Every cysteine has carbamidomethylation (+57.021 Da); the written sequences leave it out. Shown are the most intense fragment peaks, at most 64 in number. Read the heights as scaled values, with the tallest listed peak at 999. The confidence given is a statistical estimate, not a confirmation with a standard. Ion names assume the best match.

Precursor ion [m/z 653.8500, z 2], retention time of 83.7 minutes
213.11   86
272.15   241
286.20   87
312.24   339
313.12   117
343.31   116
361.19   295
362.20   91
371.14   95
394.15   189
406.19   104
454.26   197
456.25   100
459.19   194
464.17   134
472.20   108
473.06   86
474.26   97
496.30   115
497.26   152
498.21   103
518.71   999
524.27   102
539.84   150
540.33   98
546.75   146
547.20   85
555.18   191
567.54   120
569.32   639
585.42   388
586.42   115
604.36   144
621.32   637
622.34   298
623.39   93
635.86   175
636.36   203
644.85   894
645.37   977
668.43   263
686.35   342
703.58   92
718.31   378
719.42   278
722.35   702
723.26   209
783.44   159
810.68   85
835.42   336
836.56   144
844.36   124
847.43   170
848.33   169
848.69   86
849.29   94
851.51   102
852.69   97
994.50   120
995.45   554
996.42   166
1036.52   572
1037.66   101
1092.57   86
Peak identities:
524.27: y4
621.32: y5
722.35: y6
835.42: y7
371.14: b4
472.20: b5
585.42: b6
686.35: b7
783.44: b8
272.15: y2-H2O
454.26: b5-H2O
668.43: b7-H2O
343.31: a4
644.85: precursor-H2O^2
586.42: b6 M+1
622.34: y5 M+1
723.26: y6 M+1
836.56: y7 M+1
Interpretation: GVITTLTPSFDR
Confidence in the match: 0.99
Elemental formula: C58H95N15O19; Error: -5.7 ppm; Source protein: Inosine/uridine-preferring nucleoside hydrolase domain-containing protein (AB1Y20_003615, A0AB34J855); Taxon: Prymnesium parvum; Order not fixed by the main ion series: G1-T4, S9-R12

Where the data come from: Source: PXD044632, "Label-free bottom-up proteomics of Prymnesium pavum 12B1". Taxonomy: Prymnesium parvum. Digest: trypsin. These are CID spectra acquired on Orbitrap Fusion. Expect fragment mass errors of up to 0.5 m/z.